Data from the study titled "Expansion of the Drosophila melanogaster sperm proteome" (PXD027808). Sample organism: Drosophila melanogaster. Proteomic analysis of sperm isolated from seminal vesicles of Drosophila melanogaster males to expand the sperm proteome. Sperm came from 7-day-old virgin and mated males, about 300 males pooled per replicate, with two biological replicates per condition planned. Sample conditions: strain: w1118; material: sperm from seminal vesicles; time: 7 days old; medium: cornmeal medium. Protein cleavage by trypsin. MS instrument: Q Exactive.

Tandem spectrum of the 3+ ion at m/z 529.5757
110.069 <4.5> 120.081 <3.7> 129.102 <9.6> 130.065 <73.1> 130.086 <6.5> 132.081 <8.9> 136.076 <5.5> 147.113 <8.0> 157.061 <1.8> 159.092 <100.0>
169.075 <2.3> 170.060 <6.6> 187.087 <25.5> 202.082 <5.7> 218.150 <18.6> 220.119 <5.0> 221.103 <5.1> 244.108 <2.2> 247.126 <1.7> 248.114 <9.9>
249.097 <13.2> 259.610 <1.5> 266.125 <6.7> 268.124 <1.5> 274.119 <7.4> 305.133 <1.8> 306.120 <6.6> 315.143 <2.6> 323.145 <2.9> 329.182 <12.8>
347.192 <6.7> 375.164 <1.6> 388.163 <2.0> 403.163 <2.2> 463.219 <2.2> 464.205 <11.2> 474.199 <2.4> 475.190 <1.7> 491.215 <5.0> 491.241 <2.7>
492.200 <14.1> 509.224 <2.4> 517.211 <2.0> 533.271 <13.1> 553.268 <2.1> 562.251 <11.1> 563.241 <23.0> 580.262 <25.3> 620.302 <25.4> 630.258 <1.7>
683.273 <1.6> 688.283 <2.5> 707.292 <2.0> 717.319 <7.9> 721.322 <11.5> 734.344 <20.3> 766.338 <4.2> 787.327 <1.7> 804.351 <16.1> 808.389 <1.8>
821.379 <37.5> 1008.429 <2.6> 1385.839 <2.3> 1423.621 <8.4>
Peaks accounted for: {"110.069": "immonium H", "129.102": "y1-H2O", "130.086": "y1-NH3", "147.113": "y1", "159.092": "immonium W", "202.082": "internal-SN", "218.150": "y2", "244.108": "internal-GW", "248.114": "b2-H2O", "249.097": "b2-NH3", "266.125": "b2", "274.119": "internal-WS", "305.133": "b3-H2O", "306.120": "b3-NH3", "315.143": "internal-GWA", "323.145": "b3", "329.182": "y3-H2O", "347.192": "y3", "375.164": "b6-NH3^2+", "388.163": "internal-WSN", "403.163": "internal-SWE", "474.199": "internal-SWEA", "475.190": "internal-WSNS", "491.215": "b4-H2O", "492.200": "b4-NH3", "509.224": "b4", "533.271": "y4", "562.251": "b5-H2O", "563.241": "b5-NH3", "580.262": "b5", "620.302": "y5", "717.319": "y6-NH3", "721.322": "y12-NH3^2+", "734.344": "y6", "766.338": "b6", "804.351": "y7-NH3", "821.379": "y7"}
Best candidate: QHGWAWSNSWEAK
ID confidence: 99%
Modifications: none
Monoisotopic mass: 1585.7062 Da
Mass error: -0.6 ppm
Source protein: GH11706p (Dmel\CG14355, Q9VFM5)
Organism: Drosophila melanogaster
Observed mass: 1585.705 Da